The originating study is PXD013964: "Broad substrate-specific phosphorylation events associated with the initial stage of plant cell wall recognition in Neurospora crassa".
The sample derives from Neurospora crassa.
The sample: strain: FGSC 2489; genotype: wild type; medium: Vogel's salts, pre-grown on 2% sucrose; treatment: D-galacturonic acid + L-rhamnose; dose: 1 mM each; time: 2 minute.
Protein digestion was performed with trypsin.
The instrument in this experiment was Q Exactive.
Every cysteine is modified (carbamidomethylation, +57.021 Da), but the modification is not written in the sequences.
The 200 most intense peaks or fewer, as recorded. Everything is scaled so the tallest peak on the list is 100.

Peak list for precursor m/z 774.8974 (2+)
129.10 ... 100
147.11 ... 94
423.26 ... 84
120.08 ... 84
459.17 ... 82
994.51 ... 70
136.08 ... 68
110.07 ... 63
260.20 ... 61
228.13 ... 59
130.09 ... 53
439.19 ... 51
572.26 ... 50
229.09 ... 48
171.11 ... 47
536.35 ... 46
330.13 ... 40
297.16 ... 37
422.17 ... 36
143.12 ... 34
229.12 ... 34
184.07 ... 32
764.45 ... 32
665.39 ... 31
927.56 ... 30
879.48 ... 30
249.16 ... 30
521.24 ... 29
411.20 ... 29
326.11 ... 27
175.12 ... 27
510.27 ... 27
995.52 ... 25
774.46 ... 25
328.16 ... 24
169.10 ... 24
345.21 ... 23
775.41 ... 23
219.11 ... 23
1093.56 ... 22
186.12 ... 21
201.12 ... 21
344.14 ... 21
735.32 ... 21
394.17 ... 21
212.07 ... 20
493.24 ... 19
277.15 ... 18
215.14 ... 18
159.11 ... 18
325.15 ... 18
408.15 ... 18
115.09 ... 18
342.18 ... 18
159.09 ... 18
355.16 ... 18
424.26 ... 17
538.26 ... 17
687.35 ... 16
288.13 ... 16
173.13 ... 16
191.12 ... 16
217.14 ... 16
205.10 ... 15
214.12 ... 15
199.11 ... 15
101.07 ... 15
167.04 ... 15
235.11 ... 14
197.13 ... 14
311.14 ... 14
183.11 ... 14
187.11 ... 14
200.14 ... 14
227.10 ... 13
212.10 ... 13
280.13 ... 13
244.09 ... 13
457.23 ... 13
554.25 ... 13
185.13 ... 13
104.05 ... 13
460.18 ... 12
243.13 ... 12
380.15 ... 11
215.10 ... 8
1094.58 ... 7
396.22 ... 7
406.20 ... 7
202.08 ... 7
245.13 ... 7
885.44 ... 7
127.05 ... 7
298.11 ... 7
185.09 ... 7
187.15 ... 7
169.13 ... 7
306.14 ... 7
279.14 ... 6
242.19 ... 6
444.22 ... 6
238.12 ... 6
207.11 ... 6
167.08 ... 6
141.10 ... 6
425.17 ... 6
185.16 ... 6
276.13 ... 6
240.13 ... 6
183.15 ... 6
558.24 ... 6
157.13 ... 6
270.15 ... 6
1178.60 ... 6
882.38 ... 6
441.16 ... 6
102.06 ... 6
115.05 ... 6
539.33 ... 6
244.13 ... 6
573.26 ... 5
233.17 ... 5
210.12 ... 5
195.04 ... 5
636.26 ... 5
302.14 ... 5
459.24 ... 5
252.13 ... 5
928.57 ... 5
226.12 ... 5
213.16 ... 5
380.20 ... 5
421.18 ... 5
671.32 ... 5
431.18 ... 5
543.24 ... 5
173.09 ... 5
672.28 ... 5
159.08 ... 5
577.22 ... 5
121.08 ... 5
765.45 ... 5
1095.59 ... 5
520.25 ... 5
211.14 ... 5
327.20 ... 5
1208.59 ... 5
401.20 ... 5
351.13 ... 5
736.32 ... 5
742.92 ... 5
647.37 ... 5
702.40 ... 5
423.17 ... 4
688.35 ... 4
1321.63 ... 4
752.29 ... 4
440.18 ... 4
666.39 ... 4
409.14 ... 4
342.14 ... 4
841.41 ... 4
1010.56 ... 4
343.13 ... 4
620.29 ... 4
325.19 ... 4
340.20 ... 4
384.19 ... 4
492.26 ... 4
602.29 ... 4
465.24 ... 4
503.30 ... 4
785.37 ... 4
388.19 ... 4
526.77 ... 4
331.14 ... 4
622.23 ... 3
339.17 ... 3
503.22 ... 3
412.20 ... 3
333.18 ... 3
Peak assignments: [(147.11, "y1"), (260.20, "y2"), (423.26, "y3"), (536.35, "y4"), (665.39, "y5"), (879.48, "y7"), (994.51, "y8"), (115.05, "b2"), (228.13, "b3"), (342.18, "b4"), (129.10, "y1-H2O"), (130.09, "y1-NH3"), (242.19, "y2-H2O"), (647.37, "y5-H2O"), (210.12, "b3-H2O"), (325.15, "b4-NH3"), (439.19, "b5-NH3"), (538.26, "b6-NH3"), (200.14, "a3"), (328.16, "int NNV"), (330.13, "int VDD"), (344.14, "int DVE"), (388.19, "int EIY-H2O"), (406.20, "int EIY"), (457.23, "int DVEI"), (459.17, "int DDVE"), (102.06, "imm. E"), (136.08, "imm. Y"), (331.14, "int VDD iso1"), (424.26, "y3 iso1"), (460.18, "int DDVE iso1"), (666.39, "y5 iso1"), (995.52, "y8 iso1")]
Best match: GGINNVDDVEIYLK
Confidence in the match: secure
Next best: nothing close
Monoisotopic mass: 1547.7831 Da
Error: -1.9 ppm
Bond coverage: 10 of 13
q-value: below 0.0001
Measured neutral mass: 1547.780 Da
Residues the ladder does not order: N5-V6, D8-V9